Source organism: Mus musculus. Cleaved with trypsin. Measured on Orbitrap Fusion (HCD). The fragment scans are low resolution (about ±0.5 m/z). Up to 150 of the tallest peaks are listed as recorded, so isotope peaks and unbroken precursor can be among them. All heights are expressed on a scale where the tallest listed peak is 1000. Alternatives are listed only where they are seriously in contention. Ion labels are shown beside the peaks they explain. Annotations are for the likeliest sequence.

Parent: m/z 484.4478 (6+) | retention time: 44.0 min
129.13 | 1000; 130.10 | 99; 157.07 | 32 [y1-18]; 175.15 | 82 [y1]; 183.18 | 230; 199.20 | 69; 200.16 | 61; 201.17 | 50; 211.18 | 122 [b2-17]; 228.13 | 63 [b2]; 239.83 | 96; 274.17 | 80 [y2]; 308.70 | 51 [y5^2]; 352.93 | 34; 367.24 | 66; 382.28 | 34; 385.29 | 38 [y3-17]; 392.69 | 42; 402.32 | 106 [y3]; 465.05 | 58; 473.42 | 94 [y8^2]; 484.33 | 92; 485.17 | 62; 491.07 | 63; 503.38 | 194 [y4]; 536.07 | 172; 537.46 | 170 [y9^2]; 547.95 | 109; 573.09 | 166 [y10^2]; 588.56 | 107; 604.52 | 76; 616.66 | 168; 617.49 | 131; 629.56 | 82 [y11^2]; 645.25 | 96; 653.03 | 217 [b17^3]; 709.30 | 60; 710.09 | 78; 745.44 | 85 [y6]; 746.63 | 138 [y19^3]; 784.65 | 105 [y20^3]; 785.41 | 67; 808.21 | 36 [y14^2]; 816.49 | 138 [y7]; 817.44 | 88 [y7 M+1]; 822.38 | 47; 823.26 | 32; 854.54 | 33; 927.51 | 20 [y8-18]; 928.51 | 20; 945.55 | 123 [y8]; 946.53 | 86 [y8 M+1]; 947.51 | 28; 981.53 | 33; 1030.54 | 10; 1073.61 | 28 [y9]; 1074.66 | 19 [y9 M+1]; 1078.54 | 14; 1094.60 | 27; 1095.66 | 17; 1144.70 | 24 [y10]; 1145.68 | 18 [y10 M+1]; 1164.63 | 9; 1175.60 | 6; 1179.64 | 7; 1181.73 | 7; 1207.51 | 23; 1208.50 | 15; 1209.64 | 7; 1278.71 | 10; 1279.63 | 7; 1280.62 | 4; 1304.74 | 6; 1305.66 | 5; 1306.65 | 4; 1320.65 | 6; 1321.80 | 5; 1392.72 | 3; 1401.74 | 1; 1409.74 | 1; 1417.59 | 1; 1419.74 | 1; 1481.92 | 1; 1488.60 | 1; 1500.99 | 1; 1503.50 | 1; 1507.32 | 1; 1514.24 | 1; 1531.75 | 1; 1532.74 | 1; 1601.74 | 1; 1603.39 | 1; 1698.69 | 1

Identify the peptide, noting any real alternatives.
VKPLLNSIRHEDELLAKEAELTKVR
Confidence: firm

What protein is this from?
Myosin-9 (Myh9, Q8VDD5), residues 834 to 858.

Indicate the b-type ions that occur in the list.
b2 and b17.

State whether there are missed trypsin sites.
Total missed: 3 (after R9, K17 and K23).

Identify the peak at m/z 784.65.
m/z 784.65 is labelled y20^3, which refers to the last 20 residues (NSIRHEDELLAKEAELTKVR), charge 3+.